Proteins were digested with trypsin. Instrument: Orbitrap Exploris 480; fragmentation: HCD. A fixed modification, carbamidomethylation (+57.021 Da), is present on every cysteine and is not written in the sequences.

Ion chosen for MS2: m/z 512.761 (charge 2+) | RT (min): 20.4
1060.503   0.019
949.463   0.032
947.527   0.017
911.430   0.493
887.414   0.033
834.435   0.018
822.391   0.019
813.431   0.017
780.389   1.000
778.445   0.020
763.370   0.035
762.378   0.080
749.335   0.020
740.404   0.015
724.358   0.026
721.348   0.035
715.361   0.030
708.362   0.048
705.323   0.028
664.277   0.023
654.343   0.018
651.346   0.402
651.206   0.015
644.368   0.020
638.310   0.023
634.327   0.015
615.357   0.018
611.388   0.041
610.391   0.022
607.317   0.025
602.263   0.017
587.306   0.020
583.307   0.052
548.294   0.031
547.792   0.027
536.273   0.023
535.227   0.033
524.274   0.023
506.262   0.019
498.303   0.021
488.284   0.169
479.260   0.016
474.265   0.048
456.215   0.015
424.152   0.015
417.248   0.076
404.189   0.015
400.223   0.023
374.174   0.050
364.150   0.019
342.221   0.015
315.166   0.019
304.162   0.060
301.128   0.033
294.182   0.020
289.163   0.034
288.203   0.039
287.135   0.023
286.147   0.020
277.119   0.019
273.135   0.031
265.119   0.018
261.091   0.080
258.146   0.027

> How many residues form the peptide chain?
8 residues.

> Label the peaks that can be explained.
- y2 +ER, 304.162
- y3 +L, 417.248
- y4 +A, 488.284
- y5 +Y, 651.346
- y6 +E, 780.389
- y7 +M, 911.430
- y7^2, 456.215
- b3 +IME, 374.174
- y2-H2O, 286.147
- y2-NH3, 287.135
- y3-NH3, 400.223
- y5-NH3, 634.327
- y6-H2O, 762.378
- y6-NH3, 763.370
- internal ME, 261.091
- internal EYA, 364.150
- internal MEY, 424.152

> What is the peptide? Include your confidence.
IMEYALER
Confidence: near certain, 99%
Close rivals: nothing close

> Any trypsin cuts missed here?
No, none.

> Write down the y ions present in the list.
y2, y3, y4, y5, y6 and y7.

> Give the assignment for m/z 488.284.
What appears at m/z 488.284 is y4, namely the last 4 residues (ALER), charge 1+.